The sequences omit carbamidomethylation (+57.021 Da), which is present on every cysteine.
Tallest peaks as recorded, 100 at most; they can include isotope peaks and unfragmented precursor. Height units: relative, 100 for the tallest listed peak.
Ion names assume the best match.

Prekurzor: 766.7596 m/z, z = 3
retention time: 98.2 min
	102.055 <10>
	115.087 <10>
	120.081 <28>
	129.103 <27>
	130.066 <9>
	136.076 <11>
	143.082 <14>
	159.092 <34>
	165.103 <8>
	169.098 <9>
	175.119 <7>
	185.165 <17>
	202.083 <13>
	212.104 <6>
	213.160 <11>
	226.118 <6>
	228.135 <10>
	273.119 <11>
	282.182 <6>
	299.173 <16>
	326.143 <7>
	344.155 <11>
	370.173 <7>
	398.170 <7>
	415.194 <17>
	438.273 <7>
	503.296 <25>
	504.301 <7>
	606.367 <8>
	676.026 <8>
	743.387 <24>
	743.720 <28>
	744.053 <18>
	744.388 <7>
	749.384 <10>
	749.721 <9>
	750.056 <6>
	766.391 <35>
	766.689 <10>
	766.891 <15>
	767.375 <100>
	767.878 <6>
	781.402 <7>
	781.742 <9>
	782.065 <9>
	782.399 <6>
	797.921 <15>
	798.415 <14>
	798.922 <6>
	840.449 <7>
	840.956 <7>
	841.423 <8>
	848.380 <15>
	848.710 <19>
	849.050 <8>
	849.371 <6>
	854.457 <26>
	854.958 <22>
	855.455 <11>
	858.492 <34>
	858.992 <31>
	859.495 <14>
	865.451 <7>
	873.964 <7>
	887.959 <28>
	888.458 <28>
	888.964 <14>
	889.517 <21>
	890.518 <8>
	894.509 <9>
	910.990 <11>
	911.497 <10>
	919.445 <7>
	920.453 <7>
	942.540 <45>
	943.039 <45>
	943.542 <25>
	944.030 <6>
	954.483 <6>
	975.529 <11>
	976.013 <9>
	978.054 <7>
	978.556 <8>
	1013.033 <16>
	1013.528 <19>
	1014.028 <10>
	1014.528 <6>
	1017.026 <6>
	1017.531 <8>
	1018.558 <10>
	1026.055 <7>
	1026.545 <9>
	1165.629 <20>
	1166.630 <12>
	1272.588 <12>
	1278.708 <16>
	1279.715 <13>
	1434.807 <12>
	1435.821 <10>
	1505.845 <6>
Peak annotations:
| m/z | ion |
|---|---|
| 102.06 | immonium E |
| 115.09 | a_2 |
| 120.08 | immonium F |
| 129.10 | y_1-H2O |
| 143.08 | b_2 |
| 212.10 | b_3-H2O |
| 228.14 | int(AGV) |
| 273.12 | int(ASN) |
| 282.18 | int(APL) |
| 326.14 | b_4-H2O |
| 344.16 | b_4 |
| 370.17 | int(SNAP) |
| 398.17 | b_5-NH3 |
| 415.19 | b_5 |
| 438.27 | int(PLAGV) |
| 858.49 | y_15²⁺ |
| 858.99 | y_15²⁺ M+1 |
| 859.50 | y_15²⁺ M+2 |
| 889.52 | y_7 |
| 890.52 | y_7 M+1 |
| 942.54 | y_17²⁺ |
| 943.04 | y_17²⁺ M+1 |
| 943.54 | y_17²⁺ M+2 |
| 978.05 | y_18²⁺ |
| 978.56 | y_18²⁺ M+1 |
| 1018.56 | y_8 |
| 1026.06 | y_19-H2O²⁺ |
| 1165.63 | y_9 |
| 1166.63 | y_9 M+1 |
| 1278.71 | y_10 |
| 1279.72 | y_10 M+1 |
| 1434.81 | y_12 |
| 1435.82 | y_12 M+1 |
| 1505.85 | y_13 |
Call: AASNAPAPLAGVIFEPFQELKK
Match probability: 0.99
Formula: C107H168N26O30 | Theoretical neutral mass: 2297.2420 Da | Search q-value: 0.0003 | Observed mass: 2297.257 Da | Termini: one end was not made by the enzyme | Residues whose order the peaks leave open: S3-N4, P6-A7, P8-L9, G11-V12, P16-K22

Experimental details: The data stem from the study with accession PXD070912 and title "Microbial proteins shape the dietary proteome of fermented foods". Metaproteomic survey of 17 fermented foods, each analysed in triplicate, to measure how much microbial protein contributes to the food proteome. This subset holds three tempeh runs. Sample conditions: material: tempeh; extract: SDS lysate, S-Trap tryptic peptides. Proteins were subjected to digestion with trypsin. These are HCD spectra acquired on Orbitrap Exploris 480.